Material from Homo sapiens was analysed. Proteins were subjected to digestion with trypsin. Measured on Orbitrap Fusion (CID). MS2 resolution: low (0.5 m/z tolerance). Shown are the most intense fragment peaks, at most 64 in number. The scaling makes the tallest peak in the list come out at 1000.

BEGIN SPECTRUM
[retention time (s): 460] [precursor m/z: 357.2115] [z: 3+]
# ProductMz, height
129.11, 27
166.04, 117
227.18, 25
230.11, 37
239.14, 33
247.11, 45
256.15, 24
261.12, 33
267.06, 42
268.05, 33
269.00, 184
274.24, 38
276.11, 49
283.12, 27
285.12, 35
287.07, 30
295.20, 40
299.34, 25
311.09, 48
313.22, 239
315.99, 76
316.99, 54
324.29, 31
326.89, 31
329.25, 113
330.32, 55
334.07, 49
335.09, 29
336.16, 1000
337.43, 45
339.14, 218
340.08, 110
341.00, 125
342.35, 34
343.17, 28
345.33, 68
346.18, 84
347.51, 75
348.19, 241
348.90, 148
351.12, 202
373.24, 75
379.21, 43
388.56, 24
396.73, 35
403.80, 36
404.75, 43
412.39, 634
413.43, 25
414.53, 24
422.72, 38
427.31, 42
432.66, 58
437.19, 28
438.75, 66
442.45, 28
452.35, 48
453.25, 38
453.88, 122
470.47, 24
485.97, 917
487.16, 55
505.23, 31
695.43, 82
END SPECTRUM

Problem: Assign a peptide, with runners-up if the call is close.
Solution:
1. VM[Oxidation]KPPQVVR 99%

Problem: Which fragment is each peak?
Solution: 485.97 y8++, 412.39 y7++, 348.19 y6++, 695.43 y6, 373.24 y3, 247.11 b2, 274.24 y2

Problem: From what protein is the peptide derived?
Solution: Eukaryotic translation initiation factor 2 subunit 2 (EIF2S2, P20042), residues 203 to 211.

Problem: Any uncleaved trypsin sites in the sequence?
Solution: Missed sites: 0.

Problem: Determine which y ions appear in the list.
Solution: y2, y3, y6, y7 and y8.